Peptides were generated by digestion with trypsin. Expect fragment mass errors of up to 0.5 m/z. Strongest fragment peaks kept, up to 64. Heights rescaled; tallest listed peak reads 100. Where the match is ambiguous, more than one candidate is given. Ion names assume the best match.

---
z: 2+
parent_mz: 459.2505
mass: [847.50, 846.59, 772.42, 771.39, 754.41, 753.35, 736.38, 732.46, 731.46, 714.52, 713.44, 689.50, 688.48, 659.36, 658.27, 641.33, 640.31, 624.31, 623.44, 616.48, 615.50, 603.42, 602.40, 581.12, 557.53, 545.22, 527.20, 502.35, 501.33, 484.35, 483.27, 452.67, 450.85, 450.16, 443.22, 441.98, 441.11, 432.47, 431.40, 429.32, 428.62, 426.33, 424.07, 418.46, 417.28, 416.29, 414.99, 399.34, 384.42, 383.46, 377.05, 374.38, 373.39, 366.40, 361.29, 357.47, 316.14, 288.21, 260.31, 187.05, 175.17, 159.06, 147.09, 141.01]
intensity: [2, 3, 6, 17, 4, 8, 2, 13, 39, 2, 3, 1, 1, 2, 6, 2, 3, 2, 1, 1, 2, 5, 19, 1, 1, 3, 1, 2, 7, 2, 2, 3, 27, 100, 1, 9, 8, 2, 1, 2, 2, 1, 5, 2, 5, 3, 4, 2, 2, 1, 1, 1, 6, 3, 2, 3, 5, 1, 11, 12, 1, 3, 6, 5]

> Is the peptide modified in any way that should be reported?
No, nothing to report.

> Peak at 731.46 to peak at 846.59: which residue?
A residue mass of 115.03, that of aspartate (D), matches the observed gap of 115.13.

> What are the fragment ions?
y1 147.09 | y2 260.31 | y3 373.39 | y4 501.33 | y5 602.40 | y6 731.46 | y6^2+ 366.40 | y7 846.59 | b2 187.05 | b3 316.14 | b4 417.28 | b5 545.22 | b6 658.27 | b7 771.39 | y6-H2O 713.44 | b6-H2O 640.31 | b7-H2O 753.35 | a2 159.06 | precursor-H2O^2+ 450.16 | y3 isotope 374.38 | b4 isotope 418.46 | y4 isotope 502.35 | y5 isotope 603.42 | b6 isotope 659.36 | y6 isotope 732.46 | b7 isotope 772.42 | y7 isotope 847.50

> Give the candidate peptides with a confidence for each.
ADETQILK 99%

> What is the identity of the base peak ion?
That peak, m/z 450.16, is precursor-H2O^2+: the whole peptide after loss of water.